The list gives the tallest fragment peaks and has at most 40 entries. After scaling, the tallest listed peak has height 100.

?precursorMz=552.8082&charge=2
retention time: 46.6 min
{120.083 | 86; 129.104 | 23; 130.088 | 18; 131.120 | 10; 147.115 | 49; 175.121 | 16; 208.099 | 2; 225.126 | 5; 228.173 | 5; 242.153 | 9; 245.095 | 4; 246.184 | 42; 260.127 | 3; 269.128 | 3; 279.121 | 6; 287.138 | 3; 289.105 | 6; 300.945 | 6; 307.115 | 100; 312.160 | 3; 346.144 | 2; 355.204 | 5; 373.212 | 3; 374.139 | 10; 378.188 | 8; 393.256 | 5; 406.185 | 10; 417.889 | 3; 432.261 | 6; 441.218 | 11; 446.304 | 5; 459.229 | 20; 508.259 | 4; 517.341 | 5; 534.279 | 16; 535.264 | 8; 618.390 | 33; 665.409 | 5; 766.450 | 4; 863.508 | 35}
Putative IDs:
#1 FN(-17.03)EITASLVK	70%
#2 anything else	30%
Precursor neutral mass: 1103.602 Da
Annotated peaks:
{120.083 | 86 "Imm-F"; 129.104 | 23 "y1-H2O"; 130.088 | 18 "y1-NH3"; 131.120 | 10 "?"; 147.115 | 49 "y1"; 175.121 | 16 "?"; 208.099 | 2 "?"; 225.126 | 5 "?"; 228.173 | 5 "y2-H2O"; 242.153 | 9 "?"; 245.095 | 4 "b2"; 246.184 | 42 "y2"; 260.127 | 3 "int TAS"; 269.128 | 3 "?"; 279.121 | 6 "?"; 287.138 | 3 "?"; 289.105 | 6 "?"; 300.945 | 6 "?"; 307.115 | 100 "?"; 312.160 | 3 "?"; 346.144 | 2 "a3"; 355.204 | 5 "?"; 373.212 | 3 "int ITAS"; 374.139 | 10 "b3"; 378.188 | 8 "?"; 393.256 | 5 "?"; 406.185 | 10 "?"; 417.889 | 3 "?"; 432.261 | 6 "?"; 441.218 | 11 "?"; 446.304 | 5 "y4"; 459.229 | 20 "?"; 508.259 | 4 "?"; 517.341 | 5 "y5"; 534.279 | 16 "?"; 535.264 | 8 "?"; 618.390 | 33 "y6"; 665.409 | 5 "?"; 766.450 | 4 "?"; 863.508 | 35 "?"}

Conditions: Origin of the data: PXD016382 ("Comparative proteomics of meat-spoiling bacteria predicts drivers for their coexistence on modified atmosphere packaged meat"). Recorded for this sample: material: bacterial cells; medium: meat simulation medium; time: exponential growth phase. Proteins were digested with trypsin. The peptide ions were fragmented by HCD; the mass spectrometer was Q Exactive HF-X.